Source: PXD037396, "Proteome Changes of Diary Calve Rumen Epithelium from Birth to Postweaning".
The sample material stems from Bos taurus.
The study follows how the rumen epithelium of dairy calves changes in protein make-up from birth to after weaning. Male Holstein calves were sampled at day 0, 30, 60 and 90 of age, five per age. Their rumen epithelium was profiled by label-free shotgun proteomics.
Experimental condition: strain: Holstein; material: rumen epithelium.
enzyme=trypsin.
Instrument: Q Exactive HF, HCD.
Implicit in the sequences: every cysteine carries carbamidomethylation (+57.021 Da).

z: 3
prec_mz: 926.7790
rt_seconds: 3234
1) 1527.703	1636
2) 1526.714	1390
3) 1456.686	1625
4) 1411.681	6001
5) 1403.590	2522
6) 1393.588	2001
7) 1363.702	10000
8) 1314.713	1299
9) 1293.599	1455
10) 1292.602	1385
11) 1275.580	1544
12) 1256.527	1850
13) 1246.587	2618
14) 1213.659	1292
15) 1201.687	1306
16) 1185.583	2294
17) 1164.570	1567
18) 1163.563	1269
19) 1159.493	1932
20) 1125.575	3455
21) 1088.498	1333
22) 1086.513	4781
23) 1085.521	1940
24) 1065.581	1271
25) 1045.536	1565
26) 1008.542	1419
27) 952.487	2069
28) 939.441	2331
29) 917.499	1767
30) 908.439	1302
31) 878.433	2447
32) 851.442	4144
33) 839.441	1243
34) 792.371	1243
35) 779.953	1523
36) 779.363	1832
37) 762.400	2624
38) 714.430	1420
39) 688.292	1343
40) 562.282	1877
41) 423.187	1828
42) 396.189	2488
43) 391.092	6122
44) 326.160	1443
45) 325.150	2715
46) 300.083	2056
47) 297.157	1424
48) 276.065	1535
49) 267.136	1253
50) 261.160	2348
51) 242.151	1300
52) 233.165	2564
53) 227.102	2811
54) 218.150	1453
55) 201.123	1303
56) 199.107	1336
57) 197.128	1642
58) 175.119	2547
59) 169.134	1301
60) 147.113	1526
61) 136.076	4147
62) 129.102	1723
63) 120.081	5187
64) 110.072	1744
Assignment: GYGLCHGTAGNAYAFLSLYSLTQDAK
Probability: 90%
Molecular formula: C124H184N32O39S | Precursor mass error: +1.2 ppm | Explained intensity: 22% | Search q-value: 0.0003 | Protein match: Glutathione S-transferase LANCL1 (LANCL1, F1MVX2) | Species: Bos taurus
Fragment annotation:
m/z 110.072: immonium H
m/z 120.081: immonium F
m/z 129.102: y1-H2O
m/z 136.076: immonium Y
m/z 147.113: y1
m/z 201.123: y2-NH3
m/z 218.150: y2
m/z 562.282: y5
m/z 688.292: b6
m/z 762.400: y7
m/z 908.439: y8-NH3
m/z 1125.575: y10
m/z 1159.493: b12
m/z 1393.588: b14